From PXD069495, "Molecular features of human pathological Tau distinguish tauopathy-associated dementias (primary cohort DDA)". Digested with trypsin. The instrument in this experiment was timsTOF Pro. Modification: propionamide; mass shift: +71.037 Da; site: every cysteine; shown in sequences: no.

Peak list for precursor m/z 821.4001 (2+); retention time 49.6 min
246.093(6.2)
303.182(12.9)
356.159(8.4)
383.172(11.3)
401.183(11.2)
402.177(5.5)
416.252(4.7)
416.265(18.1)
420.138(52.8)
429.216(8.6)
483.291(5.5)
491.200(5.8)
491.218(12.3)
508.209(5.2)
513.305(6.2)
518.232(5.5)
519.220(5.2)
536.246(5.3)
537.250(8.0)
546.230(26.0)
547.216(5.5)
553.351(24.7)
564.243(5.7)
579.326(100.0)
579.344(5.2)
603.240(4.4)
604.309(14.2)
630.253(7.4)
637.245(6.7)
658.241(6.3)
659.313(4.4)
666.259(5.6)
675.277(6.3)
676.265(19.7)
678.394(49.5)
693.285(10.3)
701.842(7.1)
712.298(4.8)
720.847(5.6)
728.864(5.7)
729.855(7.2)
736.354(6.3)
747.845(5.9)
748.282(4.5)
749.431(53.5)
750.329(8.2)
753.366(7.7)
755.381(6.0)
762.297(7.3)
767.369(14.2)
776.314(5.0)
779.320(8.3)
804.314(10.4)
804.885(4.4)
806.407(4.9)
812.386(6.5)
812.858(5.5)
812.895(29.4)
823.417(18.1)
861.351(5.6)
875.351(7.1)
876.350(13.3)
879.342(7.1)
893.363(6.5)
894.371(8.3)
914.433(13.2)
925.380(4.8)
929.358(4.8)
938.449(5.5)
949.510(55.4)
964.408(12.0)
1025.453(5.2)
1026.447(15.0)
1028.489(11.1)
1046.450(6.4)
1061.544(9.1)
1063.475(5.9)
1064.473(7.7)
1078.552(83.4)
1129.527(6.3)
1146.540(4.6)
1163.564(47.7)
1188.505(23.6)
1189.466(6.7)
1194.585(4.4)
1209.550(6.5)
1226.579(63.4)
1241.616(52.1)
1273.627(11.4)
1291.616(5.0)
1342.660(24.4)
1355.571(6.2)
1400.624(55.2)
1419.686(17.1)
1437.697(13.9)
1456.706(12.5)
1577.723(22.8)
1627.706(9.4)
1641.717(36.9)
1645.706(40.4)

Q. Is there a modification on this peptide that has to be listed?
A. No modifications to list.

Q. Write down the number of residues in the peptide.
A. 14 residues in total.

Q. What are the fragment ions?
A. 303.182 y2; 416.265 y3; 579.326 y4; 678.394 y5; 749.431 y6; 949.510 y8; 1078.552 y9; 1241.616 y10; 1342.660 y11; 1456.706 y12; 728.864 y12²⁺; 401.183 b4; 564.243 b5; 693.285 b6; 893.363 b8; 964.408 b9; 1063.475 b10; 1061.544 y9-NH3; 383.172 b4-H2O; 546.230 b5-H2O; 547.216 b5-NH3; 675.277 b6-H2O; 676.265 b6-NH3; 804.314 b7-H2O; 875.351 b8-H2O; 876.350 b8-NH3; 1046.450 b10-NH3; 536.246 a5; 812.386 p-H2O²⁺; 812.895 p-NH3²⁺; 1064.473 b10+i

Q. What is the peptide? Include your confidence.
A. GQNTYEEAAVYIQR
Estimated probability: 0.99